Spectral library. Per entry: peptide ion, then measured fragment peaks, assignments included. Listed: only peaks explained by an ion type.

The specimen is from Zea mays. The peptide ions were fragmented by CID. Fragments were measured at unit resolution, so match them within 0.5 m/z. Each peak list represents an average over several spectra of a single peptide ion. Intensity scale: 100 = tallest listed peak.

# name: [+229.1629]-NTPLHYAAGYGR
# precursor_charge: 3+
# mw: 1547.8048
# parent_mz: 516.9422
                    m/z  Relative intensity (%)              Annotation
-----------------------------------------------------------------------
                  175.2                       3                      y1
                  395.2                       4                      y3
                  396.7                      67                  b5(2+)
                  417.3                       3                      a2
                  445.4                      10                      b2
                  446.4                       3              b2 isotope
                  447.9                      20                  y8(2+)
                  452.3                      21                      y4
                  453.2                       4              y4 isotope
                  478.4                      54                  b6(2+)
                  523.4                      13                      y5
                  524.5                       2              y5 isotope
                  549.2                      11                  b8(2+)
                  594.3                      83                      y6
                  595.4                      20              y6 isotope
                  637.4                       3                  b4-H2O
                  655.4                     100                      b4
                  656.5                      23              b4 isotope
                  757.4                      74                      y7
                  758.5                      22              y7 isotope
                  792.5                       9                      b5
Confidence: high, 99%

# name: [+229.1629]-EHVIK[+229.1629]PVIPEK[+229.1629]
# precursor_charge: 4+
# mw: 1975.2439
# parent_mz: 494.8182
                    m/z  Relative intensity (%)              Annotation
-----------------------------------------------------------------------
                  298.3                       7                  b3(2+)
                  301.8                     100                  y3(2+)
                  356.1                      17                  b5(3+)
                  376.5                      24                      y1
                  388.5                       3                  b6(3+)
                  421.4                     100                  b7(3+)
                  533.6                      79                  b5(2+)
                  595.3                      10                      b3
                  631.6                      26                  b7(2+)
                  635.0                      14                  y7(2+)
Confidence: high, 99%

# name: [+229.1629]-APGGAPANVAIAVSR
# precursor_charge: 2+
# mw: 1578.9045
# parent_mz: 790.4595
                    m/z  Relative intensity (%)              Annotation
-----------------------------------------------------------------------
                  273.2                       9                      a1
                  301.3                      25                      b1
                  432.4                       3                      y4
                  512.4                       7                      b4
                  555.3                       8                      a5
                  583.3                      16                      b5
                  616.4                       6                      y6
                  640.6                      10                 y14(2+)
                  715.5                       3                      y7
                  751.5                       2                      b7
                  829.5                       3                      y8
                  865.6                       4                      b8
                  964.6                       3                      b9
                  965.7                       2              b9 isotope
                  997.6                      43                     y10
                  998.7                      13             y10 isotope
                 1035.6                       6                     b10
                 1036.6                       3             b10 isotope
                 1068.6                       2                     y11
                 1125.6                       5                     y12
                 1182.7                       7                     y13
                 1183.7                       2             y13 isotope
                 1262.8                       5                 y14-NH3
                 1279.7                     100                     y14
                 1280.7                      49             y14 isotope
                 1405.9                       3                     b14
Confidence: high, 99%

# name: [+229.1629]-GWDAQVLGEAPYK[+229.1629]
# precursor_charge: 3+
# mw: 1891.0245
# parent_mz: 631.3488
                    m/z  Relative intensity (%)              Annotation
-----------------------------------------------------------------------
                  318.8                      17                  y3(2+)
                  354.1                       6                  y4(2+)
                  376.4                      15                      y1
                  443.7                      13                  b6(2+)
                  447.3                       2                  y6(2+)
                  500.2                      62                  b7(2+)
                  504.0                       2                  y7(2+)
                  528.7                      30                  b8(2+)
                  584.2                       2              b9-H2O(2+)
                  593.3                     100                  b9(2+)
                  636.4                      17                      y3
                  707.5                       8                      y4
                  787.4                      13                      b5
                  836.5                       2                      y5
                  886.5                      38                      b6
                  887.5                       5              b6 isotope
                  893.5                       5                      y6
                  894.6                       1              y6 isotope
                  999.5                      30                      b7
                 1000.6                       5              b7 isotope
                 1056.6                       3                      b8
                 1185.5                       4                      b9
                 1256.6                      16                     b10
                 1257.6                       5             b10 isotope
Confidence: high, 99%